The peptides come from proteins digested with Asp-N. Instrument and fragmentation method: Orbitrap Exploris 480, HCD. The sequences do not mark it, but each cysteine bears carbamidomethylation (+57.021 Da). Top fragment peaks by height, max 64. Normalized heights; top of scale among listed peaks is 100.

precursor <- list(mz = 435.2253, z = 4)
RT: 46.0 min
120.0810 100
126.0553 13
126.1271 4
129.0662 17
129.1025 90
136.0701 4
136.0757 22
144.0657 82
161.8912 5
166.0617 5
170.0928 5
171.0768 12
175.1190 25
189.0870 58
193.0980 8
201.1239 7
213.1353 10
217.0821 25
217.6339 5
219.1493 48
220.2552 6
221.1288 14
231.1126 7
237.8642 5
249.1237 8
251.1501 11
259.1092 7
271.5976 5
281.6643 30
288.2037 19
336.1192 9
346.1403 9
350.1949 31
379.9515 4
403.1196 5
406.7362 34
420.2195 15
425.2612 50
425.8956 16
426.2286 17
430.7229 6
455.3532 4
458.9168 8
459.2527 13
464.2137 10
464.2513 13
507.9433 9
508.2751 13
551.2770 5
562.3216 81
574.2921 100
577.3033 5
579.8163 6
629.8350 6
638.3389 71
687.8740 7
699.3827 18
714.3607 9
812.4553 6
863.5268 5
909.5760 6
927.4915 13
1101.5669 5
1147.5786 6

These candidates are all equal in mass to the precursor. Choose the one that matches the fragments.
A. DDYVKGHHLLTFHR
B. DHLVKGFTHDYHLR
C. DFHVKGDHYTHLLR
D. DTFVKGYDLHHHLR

DTFVKGYDLHHHLR, listed as D.

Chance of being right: 99%
Ions assigned:
m/z 120.0810: imm F
m/z 136.0757: imm Y
m/z 175.1190: y1+
m/z 189.0870: a2+
m/z 213.1353: y3++
m/z 217.0821: b2+
m/z 221.1288: int. TF-CO
m/z 231.1126: int. TF-H2O
m/z 249.1237: int. TF
m/z 251.1501: int. LH
m/z 281.6643: y4++
m/z 288.2037: y2+
m/z 336.1192: int. GYD
m/z 346.1403: b3-H2O+
m/z 350.1949: y5++
m/z 406.7362: y6++
m/z 425.2612: y3+
m/z 425.8956: y10+++
m/z 426.2286: y10+++ M+1
m/z 430.7229: prec-H2O++++
m/z 458.9168: y11+++
m/z 459.2527: y11+++ M+1
m/z 464.2137: int. KGYD
m/z 464.2513: y7++
m/z 507.9433: y12+++
m/z 508.2751: y12+++ M+1
m/z 562.3216: y4+
m/z 574.2921: y9++
m/z 638.3389: y10++
m/z 687.8740: y11++
m/z 699.3827: y5+
m/z 927.4915: y7+
m/z 1147.5786: y9+